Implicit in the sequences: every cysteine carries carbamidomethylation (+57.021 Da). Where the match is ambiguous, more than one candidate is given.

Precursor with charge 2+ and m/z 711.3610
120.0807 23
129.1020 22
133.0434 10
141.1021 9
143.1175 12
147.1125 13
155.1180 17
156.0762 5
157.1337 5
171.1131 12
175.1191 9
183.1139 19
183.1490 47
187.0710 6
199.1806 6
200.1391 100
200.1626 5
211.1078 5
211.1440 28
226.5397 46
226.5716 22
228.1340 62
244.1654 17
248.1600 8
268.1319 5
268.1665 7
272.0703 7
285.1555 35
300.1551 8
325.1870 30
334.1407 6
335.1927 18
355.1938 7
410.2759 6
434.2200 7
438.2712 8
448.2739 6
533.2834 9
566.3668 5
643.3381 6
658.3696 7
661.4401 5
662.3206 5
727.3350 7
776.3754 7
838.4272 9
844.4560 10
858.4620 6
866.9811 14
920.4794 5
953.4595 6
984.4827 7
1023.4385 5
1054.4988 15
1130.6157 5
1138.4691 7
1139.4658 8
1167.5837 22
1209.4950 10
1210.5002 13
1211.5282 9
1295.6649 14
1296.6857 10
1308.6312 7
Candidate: IGEFMWSVVEPK, probability 0.90
Modified residues: none
Elemental formula: C67H100N14O18S
Labelled peaks:
imm. F: 120.0807
y1-H2O: 129.1020
a2: 143.1175
y1: 147.1125
b2: 171.1131
y2: 244.1654
b3: 300.1551
y3-H2O: 355.1938
y6: 658.3696
y7: 844.4560
y11: 1308.6312
Apparently also in the isolation window: NIGIPLNLKLTDFNEISTK (3+), giving b2 228.1340, y2 248.1600, b3 285.1555, y3 335.1927, y4 448.2739, y7 838.4272, y8 953.4595, y9 1054.4988, y10 1167.5837

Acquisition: The sample analysed here came from Fervidobacterium changbaicum. Sample conditions: strain: CBS-1; genome: CP026721. Enzyme used for proteolysis: trypsin. Acquisition instrument: Orbitrap Exploris 480.